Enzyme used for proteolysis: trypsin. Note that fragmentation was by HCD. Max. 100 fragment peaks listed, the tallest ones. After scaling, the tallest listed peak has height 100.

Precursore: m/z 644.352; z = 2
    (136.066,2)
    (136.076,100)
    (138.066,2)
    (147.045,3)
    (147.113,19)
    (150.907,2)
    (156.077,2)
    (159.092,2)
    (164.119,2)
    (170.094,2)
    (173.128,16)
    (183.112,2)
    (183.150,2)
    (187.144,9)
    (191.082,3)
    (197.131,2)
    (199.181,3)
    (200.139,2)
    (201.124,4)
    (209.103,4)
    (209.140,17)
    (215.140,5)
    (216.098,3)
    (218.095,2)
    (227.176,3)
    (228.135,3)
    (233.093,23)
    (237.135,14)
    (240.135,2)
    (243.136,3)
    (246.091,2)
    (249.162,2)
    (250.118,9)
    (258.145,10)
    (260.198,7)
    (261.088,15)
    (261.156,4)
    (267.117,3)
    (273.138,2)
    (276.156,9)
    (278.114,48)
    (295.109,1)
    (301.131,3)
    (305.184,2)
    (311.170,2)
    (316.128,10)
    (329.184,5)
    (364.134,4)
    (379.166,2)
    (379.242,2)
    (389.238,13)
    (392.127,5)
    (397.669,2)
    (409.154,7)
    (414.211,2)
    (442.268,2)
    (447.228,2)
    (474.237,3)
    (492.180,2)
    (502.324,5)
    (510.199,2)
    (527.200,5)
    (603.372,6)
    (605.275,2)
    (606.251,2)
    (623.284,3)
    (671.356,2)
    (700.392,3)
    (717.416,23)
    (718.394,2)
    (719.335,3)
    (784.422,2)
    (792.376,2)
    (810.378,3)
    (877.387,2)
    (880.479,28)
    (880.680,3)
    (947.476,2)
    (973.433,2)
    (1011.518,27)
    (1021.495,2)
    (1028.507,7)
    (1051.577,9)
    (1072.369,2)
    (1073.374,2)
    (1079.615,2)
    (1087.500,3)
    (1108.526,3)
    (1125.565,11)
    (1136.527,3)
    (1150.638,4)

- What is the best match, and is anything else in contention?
  HVGIYTIEDIK
Certainty: near certain, 99%

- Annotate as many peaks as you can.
  136.076 immonium Y, 147.113 y1, 209.140 a2, 237.135 b2, 260.198 y2, 671.356 b6, 700.392 y6-H2O, 718.394 y6, 1028.507 b9, 1051.577 y9, 1150.638 y10
Probably mixed in: YNMYNTLIEK (2+, m/z 644.82): 276.156 y2, 278.114 b2, 389.238 y3, 409.154 b3, 502.324 y4, 603.372 y5, 717.416 y6, 880.479 y7, 1011.518 y8, 1125.565 y9